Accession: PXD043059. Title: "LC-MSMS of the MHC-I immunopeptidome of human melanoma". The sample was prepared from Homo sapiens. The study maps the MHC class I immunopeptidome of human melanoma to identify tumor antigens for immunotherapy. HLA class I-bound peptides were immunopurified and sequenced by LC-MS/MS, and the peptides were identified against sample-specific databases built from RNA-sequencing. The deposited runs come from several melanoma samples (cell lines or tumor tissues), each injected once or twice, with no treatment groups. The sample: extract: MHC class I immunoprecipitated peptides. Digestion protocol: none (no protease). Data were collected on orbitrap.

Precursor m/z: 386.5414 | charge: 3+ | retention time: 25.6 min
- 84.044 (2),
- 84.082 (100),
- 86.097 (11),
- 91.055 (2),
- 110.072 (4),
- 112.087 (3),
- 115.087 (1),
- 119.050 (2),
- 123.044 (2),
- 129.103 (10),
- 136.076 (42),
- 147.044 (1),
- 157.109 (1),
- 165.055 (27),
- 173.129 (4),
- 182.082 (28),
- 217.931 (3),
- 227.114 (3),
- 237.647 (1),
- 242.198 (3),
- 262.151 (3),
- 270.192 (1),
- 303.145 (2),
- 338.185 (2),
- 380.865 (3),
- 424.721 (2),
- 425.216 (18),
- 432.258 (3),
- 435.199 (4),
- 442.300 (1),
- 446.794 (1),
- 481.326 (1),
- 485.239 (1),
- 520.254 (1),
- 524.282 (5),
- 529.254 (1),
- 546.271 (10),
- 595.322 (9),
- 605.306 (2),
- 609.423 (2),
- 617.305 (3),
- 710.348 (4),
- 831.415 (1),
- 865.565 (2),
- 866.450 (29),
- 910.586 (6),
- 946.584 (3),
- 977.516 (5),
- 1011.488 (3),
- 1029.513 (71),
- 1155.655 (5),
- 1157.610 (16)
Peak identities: {"immonium K-NH3": 84.082, "immonium R-NH3": 112.087, "immonium Y": 136.076, "y1": 182.082, "y2": 338.185, "p-NH3+++": 380.865, "y7-H2O++": 424.721, "y3": 425.216, "internal-YRD": 435.199, "y4": 524.282, "b4-NH3": 546.271, "y5": 595.322, "b5-NH3": 617.305, "y6": 710.348, "y7": 866.450, "y8": 1029.513, "p": 1157.610}
First choice: KYRDAVSRY
Estimated confidence: near certain
Mods: none
Calculated mass: 1156.5989 Da
Error: +3.0 ppm
Share of listed intensity explained: 74%
Species: Homo sapiens
Observed mass: 1156.602 Da
Order not fixed by the main ion series: none